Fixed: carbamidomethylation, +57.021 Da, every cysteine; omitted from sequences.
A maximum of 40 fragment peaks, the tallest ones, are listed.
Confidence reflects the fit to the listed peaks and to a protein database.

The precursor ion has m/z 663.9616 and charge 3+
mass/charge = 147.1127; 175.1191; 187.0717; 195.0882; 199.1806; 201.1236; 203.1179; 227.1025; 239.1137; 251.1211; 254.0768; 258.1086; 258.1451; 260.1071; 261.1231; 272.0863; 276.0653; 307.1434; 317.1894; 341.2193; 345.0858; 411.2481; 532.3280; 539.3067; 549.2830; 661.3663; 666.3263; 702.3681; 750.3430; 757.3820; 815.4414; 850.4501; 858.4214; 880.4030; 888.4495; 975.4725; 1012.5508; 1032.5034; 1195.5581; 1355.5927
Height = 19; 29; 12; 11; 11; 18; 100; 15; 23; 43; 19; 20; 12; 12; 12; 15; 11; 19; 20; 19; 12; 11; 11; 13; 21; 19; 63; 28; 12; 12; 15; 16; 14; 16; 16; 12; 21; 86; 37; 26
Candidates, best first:
  FMAGEVCYGSWYQHVR (very strong)
Mods: only the fixed ones | Chemical formula: C90H124N24O24S2 | Calculated monoisotopic mass: 1988.8662 Da | Precursor error: -1.6 ppm | Cleavages seen: 9 of 15 | Measured neutral mass: 1988.863 Da | Stretches of unproven order: F1-V6, H14-V15
Peaks accounted for: 175.1191 (y1), 251.1211 (a2), 258.1086 (internal AGE), 260.1071 (internal MAG), 411.2481 (y3), 539.3067 (y4), 702.3681 (y5), 888.4495 (y6), 975.4725 (y7), 1032.5034 (y8), 1195.5581 (y9), 1355.5927 (y10)

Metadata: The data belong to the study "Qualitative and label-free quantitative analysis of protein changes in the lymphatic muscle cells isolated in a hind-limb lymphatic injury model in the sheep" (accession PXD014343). Taxon: Ovis aries. Proteolytic enzyme: trypsin. Instrument of acquisition: Q Exactive.